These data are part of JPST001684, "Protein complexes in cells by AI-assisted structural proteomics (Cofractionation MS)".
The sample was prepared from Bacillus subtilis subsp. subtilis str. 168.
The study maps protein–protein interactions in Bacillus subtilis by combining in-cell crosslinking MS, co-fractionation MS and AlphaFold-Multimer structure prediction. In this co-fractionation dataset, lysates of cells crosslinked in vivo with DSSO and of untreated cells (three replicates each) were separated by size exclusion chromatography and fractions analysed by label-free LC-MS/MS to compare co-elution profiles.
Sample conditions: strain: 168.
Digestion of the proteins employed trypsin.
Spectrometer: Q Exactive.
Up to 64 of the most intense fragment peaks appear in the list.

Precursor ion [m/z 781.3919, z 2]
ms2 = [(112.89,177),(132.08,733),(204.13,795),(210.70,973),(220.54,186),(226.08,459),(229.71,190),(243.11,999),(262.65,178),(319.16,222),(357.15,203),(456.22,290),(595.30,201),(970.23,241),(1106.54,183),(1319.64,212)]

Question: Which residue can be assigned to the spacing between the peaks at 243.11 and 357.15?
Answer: The step is 114.04; asparagine (N) has residue mass 114.04 and matches it.

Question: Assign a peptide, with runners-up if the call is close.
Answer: NQNVFVQHYIDGK (0.99)

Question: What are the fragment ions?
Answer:
243.11 b2
204.13 y2
226.08 b2-NH3
456.22 b4
319.16 y3
357.15 b3
595.30 y5
1106.54 y9

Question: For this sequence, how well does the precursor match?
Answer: The m/z should be 781.3915 in theory, so the error is +0.5 ppm.

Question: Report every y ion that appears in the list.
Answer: y2, y3, y5 and y9.

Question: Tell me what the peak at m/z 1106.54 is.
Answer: You are looking at y9 at m/z 1106.54, which corresponds to the last 9 residues (FVQHYIDGK), charge 1+.

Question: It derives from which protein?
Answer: Putative cysteine ligase BshC (bshC, P55342), residues 10 to 22.